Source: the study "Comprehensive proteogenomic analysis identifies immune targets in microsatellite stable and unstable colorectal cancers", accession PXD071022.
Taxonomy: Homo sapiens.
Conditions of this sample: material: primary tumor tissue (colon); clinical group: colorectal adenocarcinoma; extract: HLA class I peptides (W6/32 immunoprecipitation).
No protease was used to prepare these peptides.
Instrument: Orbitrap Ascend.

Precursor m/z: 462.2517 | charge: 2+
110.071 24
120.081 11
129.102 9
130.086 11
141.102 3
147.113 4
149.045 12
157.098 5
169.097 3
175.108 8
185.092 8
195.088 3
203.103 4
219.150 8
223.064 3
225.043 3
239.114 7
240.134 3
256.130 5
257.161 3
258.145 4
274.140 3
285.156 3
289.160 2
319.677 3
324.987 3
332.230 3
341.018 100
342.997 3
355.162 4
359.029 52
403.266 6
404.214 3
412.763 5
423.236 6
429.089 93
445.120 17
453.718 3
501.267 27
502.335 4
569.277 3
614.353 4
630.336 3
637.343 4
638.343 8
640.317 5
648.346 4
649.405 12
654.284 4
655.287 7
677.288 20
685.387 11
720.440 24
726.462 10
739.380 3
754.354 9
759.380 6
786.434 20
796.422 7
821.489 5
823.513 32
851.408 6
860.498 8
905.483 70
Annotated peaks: y1 +K (147.113), y4 +GAE (404.214), y5 +P (501.267), y6 +L (614.353), y7 +A (685.387), y8 +T (786.434), b2 +HT (239.114), b4 +AL (423.236), b6^2 +PG (289.160), b7 +A (648.346), y1-H2O (129.102), y1-NH3 (130.086), y2-H2O (258.145), b7-H2O (630.336), b8-H2O (759.380), H immonium (110.071)
Proposed peptides:
1. HTALPGAEK (prob. 99%)
PTMs: none | Formula: C40H66N12O13 | Matched intensity: 19% | Cleavages seen: 8 of 8 | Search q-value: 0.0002 | Protein match: Zinc finger protein 703 (ZNF703, Q9H7S9) | Protein positions: 484-492 | Organism: Homo sapiens | Observed mass: 922.489 Da | Stretches of unproven order: none